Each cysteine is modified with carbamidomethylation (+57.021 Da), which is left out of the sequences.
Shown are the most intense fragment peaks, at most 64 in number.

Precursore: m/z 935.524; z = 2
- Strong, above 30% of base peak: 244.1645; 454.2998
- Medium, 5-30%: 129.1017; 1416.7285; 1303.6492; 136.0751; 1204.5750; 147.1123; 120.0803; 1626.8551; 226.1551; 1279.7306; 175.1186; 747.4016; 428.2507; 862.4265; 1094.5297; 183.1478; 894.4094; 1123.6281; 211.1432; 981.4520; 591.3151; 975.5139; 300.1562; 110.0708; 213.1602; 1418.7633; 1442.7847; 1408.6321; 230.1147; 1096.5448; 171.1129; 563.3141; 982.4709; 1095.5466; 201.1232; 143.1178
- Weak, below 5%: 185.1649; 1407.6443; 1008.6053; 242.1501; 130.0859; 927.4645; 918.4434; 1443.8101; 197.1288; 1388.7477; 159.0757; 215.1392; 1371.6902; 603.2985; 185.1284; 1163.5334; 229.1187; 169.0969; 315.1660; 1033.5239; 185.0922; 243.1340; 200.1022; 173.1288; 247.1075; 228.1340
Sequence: KGELYGVDLGGDVIPLPK
Assignment confidence: almost certain, 99%
Mods: none; Backbone bonds with an ion: 11 of 17; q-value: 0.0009; Measured neutral mass: 1869.033 Da; Stretches of unproven order: K1-E3, G6-V7, G10-D12, P15-L16
Annotated peaks: y1+ (147.1123), y2+ (244.1645), y4+ (454.2998), y10+ (1008.6053), y11+ (1123.6281), y13+ (1279.7306), y14+ (1442.7847), b3+ (315.1660), b4+ (428.2507), b5+ (591.3151), b7+ (747.4016), b8+ (862.4265), b9+ (975.5139), b12+ (1204.5750), b13+ (1303.6492), b14+ (1416.7285), b16+ (1626.8551), y1-H2O+ (129.1017), y1-NH3+ (130.0859), y2-H2O+ (226.1551), b2-NH3+ (169.0969), a5+ (563.3141), int LG-CO (143.1178), int LG (171.1129), int IP-CO (183.1478), int VI-CO (185.1649), int DL-CO (201.1232), int IP (211.1432), int VI (213.1602), int EL-CO (215.1392), int LGG (228.1340), int DL (229.1187), int EL (243.1340), int GEL (300.1562), Y immonium (136.0751)

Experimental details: Recorded for this sample: organism: human gut metagenome; material: feces (ex vivo cultured gut microbiota). Proteins were cut into peptides with trypsin. Spectra were recorded on Orbitrap Exploris 480 using HCD fragmentation.